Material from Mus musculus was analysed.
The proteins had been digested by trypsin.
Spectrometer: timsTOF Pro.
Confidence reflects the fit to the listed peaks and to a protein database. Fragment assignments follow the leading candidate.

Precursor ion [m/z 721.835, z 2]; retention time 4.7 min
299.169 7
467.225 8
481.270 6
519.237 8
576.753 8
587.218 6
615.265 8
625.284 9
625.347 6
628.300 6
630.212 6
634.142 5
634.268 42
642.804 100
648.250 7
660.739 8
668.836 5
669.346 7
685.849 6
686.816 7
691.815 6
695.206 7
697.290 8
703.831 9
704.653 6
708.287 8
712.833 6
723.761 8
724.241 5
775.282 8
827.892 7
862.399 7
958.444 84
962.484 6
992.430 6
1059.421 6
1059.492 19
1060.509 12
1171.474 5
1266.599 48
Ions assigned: 642.804 is y(11)++, 958.444 is y(8)+, 1266.599 is y(11)-H2O+, 634.268 is y(5)+, 1059.492 is y(9)+, 467.225 is b(5)-H2O+, 519.237 is y(4)+, 712.833 is parent-H2O++
Top candidate: ASPQTPNIDENEK, 90%
Share of listed intensity explained: 58%
Cleavages seen: 5 of 12
Stretches of unproven order: A1-S2, P3-Q4, P6-I8, E10-K13